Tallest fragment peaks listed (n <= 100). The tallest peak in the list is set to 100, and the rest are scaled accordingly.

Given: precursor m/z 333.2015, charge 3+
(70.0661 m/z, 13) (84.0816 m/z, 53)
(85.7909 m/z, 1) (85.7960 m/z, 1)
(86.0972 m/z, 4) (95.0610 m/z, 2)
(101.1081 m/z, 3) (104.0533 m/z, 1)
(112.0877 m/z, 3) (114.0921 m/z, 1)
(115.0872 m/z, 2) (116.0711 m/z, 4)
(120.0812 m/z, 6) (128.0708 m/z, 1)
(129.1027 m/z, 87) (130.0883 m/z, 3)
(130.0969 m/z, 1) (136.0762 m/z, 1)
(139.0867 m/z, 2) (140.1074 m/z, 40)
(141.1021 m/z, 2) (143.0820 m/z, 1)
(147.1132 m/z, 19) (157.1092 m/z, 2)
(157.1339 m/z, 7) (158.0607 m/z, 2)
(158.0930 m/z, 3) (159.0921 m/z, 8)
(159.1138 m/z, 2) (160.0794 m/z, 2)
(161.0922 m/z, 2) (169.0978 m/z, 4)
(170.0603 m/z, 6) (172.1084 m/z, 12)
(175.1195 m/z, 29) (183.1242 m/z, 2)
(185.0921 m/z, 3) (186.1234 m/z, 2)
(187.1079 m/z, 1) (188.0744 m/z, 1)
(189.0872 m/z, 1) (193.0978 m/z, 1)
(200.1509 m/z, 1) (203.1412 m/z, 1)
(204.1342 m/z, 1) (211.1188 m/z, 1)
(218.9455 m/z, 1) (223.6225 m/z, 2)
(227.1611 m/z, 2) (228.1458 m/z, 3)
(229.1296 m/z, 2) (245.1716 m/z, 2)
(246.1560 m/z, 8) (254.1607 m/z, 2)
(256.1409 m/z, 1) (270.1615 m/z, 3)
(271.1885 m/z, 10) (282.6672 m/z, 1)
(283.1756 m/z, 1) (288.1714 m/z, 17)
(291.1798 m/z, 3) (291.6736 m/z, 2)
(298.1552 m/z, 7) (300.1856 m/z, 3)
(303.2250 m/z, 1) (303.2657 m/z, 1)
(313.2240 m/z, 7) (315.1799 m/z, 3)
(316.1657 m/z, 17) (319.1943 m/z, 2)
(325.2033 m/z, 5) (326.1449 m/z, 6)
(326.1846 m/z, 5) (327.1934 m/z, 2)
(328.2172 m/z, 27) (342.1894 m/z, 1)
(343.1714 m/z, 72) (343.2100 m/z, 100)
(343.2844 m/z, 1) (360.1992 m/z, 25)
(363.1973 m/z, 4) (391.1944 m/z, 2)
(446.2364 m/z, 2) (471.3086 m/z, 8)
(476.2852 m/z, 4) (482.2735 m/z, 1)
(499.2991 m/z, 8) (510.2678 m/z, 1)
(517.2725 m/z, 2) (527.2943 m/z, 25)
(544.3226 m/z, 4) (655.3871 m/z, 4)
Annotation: 70.0661 imm. P, 84.0816 imm. K-NH3, 101.1081 imm. K, 112.0877 imm. R-NH3, 141.1021 internal PA-CO, 157.1092 y_1-H2O, 158.0930 y_1-NH3, 169.0978 internal PA, 172.1084 y_3++, 175.1195 y_1, 200.1509 a_2, 211.1188 b_2-NH3, 228.1458 b_2, 229.1296 y_2-NH3, 246.1560 y_2, 313.2240 internal K[Propionyl]K, 315.1799 a_3, 319.1943 b_5-H2O++, 326.1449 b_3-NH3, 326.1846 y_3-NH3, 328.2172 y_5++, 343.1714 b_3, 343.2100 y_3, 471.3086 y_4, 499.2991 p++, 510.2678 b_4-NH3, 527.2943 b_4, 655.3871 b_5
Peptide matches:
1. RADK[Propionyl]KPAR [very likely, 90%]
Mods: propionylation on K4 | Elemental formula: C42H76N16O12 | Calculated monoisotopic mass: 996.5829 Da | Error: -0.2 ppm | Intensity explained: 54% | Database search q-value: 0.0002 | Taxon: Homo sapiens | Neutral mass: 996.583 Da

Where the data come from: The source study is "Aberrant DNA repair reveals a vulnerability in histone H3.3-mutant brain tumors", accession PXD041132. Sample species: Homo sapiens. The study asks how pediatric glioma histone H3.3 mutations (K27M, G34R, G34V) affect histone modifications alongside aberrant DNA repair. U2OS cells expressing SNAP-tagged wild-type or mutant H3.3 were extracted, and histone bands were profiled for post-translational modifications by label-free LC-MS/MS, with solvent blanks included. Enzymatic digestion was performed using trypsin. Instrument and fragmentation method: Q Exactive HF, HCD.